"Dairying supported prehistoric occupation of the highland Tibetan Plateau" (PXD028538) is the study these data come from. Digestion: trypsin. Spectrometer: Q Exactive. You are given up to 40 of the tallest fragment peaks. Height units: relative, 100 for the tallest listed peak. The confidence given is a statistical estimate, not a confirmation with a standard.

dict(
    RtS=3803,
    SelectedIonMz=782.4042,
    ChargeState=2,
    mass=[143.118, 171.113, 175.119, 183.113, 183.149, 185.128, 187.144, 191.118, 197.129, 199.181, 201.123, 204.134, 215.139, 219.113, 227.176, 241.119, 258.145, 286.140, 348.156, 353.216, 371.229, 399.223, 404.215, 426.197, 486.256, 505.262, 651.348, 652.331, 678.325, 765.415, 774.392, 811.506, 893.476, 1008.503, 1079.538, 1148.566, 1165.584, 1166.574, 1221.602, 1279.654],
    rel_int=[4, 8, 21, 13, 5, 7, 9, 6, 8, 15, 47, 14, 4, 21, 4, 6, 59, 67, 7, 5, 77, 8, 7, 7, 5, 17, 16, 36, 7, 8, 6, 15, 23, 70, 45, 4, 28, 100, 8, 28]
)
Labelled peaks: y2 +GK (204.134) | y4 +AQ(+0.98) (404.215) | y5 +T (505.262) | y6 +F (652.331) | y7 +I (765.415) | y9 +GA (893.476) | y12 +SAN (1165.584) | b3 +GDL (286.140) | b4 +L (399.223) | b5 +S (486.256) | y12-NH3 (1148.566) | a3 (258.145) | a4 (371.229)
Ranked matches:
1) GDLLSANGAIFTAQ(+0.98)GK (98%)
Mods: deamidation on Q14; Precursor error: -0.1 ppm; Explained intensity: 42%; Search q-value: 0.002; Residues whose order the peaks leave open: G1-L3, A6-N7, G8-A9, A13-Q14, G15-K16